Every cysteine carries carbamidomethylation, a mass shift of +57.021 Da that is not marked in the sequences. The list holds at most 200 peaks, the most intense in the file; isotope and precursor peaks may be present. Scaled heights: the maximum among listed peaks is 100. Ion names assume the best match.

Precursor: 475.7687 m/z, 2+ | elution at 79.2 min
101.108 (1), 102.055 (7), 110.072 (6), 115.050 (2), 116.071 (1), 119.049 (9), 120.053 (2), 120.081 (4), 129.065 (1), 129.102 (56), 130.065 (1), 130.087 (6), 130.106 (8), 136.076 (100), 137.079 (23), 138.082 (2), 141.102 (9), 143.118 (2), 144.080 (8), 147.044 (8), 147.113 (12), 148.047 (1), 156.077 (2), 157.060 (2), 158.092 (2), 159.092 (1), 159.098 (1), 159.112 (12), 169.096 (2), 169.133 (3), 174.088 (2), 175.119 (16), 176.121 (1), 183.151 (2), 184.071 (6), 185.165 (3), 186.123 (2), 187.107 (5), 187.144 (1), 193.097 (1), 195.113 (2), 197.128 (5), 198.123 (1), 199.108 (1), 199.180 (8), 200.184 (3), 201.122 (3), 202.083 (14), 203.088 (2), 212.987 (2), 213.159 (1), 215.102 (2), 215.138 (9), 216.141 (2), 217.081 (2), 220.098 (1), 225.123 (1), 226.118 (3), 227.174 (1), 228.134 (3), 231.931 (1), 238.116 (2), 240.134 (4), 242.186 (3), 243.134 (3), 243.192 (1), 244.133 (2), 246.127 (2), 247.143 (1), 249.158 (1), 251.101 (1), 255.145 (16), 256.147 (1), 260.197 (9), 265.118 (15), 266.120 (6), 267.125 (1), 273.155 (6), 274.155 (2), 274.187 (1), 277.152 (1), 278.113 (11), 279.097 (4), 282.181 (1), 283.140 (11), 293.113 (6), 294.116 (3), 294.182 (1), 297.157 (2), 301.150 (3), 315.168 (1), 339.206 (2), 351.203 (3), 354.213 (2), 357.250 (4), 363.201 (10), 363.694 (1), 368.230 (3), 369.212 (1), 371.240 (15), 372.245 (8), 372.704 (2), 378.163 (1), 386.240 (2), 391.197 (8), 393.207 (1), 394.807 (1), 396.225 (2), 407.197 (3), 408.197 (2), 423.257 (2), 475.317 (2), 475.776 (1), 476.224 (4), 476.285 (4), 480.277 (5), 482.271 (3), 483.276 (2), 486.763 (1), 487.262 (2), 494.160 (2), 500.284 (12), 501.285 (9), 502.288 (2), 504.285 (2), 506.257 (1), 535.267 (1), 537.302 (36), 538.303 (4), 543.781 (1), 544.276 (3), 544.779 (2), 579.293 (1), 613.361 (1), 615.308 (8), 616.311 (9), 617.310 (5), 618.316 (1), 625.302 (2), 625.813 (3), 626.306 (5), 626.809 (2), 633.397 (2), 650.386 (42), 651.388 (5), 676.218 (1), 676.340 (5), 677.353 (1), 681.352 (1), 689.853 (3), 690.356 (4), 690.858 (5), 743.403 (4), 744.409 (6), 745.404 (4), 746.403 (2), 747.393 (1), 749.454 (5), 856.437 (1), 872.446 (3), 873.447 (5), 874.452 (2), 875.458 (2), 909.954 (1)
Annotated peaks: 147.113 y1 | 260.197 y2 | 423.257 y3 | 480.277 y4 | 537.302 y5 | 650.386 y6 | 749.454 y7 | 115.050 b2 | 202.083 b3 | 301.150 b4 | 129.102 y1-H2O | 130.087 y1-NH3 | 242.186 y2-H2O | 184.071 b3-H2O | 283.140 b4-H2O | 396.225 b5-H2O | 174.088 a3 | 273.155 a4 | 228.134 int LGG | 278.113 int GGY | 391.197 int LGGY | 101.108 imm. K | 136.076 imm. Y | 130.106 y1-H2O 13C | 137.079 imm. Y 13C | 138.082 imm. Y 13C2 | 203.088 b3 13C | 538.303 y5 13C | 651.388 y6 13C
Proposed peptides:
1. GGSVLGGYLK, secure
Mods: none
Elemental formula: C43H71N11O13
Error: -0.5 ppm
Protein: Sodium/glucose cotransporter 4 (Slc5a9, Q8VDT1)
Position in protein: 312-321
Species: Mus musculus
Residues the ladder does not order: none
Looks chimeric with: YELIKYDVEKDEPVR/4 at m/z 474.75, with 175.119 y1 | 274.187 y2 | 293.113 b2 | 371.240 y3 | 500.284 y4 | 615.308 y5 | 743.403 y6 | 872.446 y7

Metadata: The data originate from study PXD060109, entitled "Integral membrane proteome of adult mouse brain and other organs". The material is from Mus musculus. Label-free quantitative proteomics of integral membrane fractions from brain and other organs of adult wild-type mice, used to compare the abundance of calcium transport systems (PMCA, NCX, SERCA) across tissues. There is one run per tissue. Protease: trypsin.